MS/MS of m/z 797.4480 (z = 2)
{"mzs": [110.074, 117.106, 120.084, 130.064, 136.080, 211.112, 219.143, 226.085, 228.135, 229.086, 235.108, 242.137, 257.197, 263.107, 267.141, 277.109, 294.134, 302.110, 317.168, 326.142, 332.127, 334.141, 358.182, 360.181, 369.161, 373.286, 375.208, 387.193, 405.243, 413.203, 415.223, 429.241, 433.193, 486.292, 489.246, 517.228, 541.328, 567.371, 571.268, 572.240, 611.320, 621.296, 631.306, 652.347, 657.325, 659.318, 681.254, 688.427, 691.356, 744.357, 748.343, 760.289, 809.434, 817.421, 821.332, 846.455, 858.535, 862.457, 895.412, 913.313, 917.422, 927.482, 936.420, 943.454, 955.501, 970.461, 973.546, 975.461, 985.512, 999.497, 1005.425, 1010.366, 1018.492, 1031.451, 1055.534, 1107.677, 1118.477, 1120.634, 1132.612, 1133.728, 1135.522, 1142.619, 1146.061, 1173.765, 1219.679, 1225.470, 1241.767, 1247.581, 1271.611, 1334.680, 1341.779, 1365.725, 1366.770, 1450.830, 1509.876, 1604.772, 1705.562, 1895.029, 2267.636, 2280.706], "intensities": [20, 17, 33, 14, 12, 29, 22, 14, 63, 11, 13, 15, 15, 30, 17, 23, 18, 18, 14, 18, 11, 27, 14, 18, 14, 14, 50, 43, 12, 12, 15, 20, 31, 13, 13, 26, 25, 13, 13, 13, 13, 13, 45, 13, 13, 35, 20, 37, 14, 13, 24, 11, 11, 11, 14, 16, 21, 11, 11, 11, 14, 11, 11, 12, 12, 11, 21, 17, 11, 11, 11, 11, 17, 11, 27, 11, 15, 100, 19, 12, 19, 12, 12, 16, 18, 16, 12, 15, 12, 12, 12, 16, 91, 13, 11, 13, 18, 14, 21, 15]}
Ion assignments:
373.29 y3 +IIK
688.43 y6 +TDV
858.54 y8 +AV
973.55 y9 +D
1120.63 y10 +F
1219.68 y11 +V
1366.77 y12 +F
228.14 b2 +VQ
375.21 b3 +F
1334.68 b12
211.11 b2-NH3
358.18 b3-NH3
334.14 int. FDA
415.22 int. VTDV
120.08 immonium F
Peptide call: VQFVFDAVTDVIIK - 0.99
Modifications: none | Monoisotopic mass: 1592.8814 Da | Precursor error: +0.0 ppm | Matched intensity: 29% | Observed mass: 1592.881 Da | Residues whose order the peaks leave open: V1-Q2, A7-V8, T9-V11, I13-K14

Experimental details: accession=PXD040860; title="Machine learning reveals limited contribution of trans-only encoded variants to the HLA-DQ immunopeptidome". The sample comes from Homo sapiens. Was there a digestion step? No, the peptides were measured without protease treatment. Tandem mass spectra were obtained on TripleTOF 5600.